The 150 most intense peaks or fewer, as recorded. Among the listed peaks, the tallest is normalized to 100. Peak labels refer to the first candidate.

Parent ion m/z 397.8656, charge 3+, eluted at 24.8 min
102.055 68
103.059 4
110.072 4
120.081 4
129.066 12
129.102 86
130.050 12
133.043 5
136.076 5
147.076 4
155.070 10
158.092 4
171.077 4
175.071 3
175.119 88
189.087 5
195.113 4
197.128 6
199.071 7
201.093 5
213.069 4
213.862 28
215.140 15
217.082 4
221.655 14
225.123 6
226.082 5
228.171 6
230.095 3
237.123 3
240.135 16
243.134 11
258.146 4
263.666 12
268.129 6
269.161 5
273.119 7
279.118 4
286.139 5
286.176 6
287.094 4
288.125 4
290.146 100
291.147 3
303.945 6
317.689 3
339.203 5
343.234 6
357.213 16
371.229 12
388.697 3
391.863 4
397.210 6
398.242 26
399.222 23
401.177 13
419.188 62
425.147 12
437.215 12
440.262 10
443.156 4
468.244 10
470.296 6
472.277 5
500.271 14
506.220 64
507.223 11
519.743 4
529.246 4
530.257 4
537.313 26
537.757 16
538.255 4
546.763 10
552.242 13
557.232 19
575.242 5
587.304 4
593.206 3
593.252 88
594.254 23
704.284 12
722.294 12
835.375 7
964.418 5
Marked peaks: 175.119 is y1 | 290.146 is y2 | 419.188 is y3 | 506.220 is y4 | 593.252 is y5 | 722.294 is y6 | 835.375 is y7 | 964.418 is y8 | 546.763 is y9(2+) | 228.171 is b2 | 357.213 is b3 | 470.296 is b4 | 158.092 is y1-NH3 | 273.119 is y2-NH3 | 401.177 is y3-H2O | 201.093 is y3-H2O(2+) | 575.242 is y5-H2O | 288.125 is y5-H2O(2+) | 704.284 is y6-H2O | 537.757 is y9-H2O(2+) | 339.203 is b3-H2O | 391.863 is p-H2O(3+) | 147.076 is int(SS-CO) | 175.071 is int(SS) | 189.087 is int(ES-CO) | 199.071 is int(ES-H2O) | 215.140 is int(EL-CO) | 217.082 is int(ES) | 225.123 is int(EL-H2O) | 240.135 is int(KE-H2O) | 243.134 is int(EL) | 258.146 is int(KE) | 371.229 is int(KEL) | 500.271 is int(KELE) | 102.055 is immonium E | 103.059 is immonium E iso1 | 291.147 is y2 iso1 | 507.223 is y4 iso1 | 538.255 is y9-H2O(2+) iso1 | 594.254 is y5 iso1
Candidate peptides:
#1 VKELESSEDR [0.99]
Mods: none; Calculated monoisotopic mass: 1190.5779 Da; Backbone bonds with an ion: 9 of 9; Source protein: Leucine zipper protein 1 (Luzp1, Q8R4U7); Location: 162-171; Observed mass: 1190.575 Da

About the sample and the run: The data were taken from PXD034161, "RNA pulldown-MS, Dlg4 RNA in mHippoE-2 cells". The sample is from Mus musculus. Biotinylated synthetic RNA baits (A or m6A) on streptavidin-agarose incubated with mHippoE-2 cell lysate, washed at least five times, eluted with free biotin; LC-MS/MS on Q Exactive HF. The sample: strain: mHippoE-2; material: hippocampal cell line lysate; extract: RNA pulldown, streptavidin-agarose, biotin elution. Proteins were digested with trypsin. The instrument in this experiment was Q Exactive HF.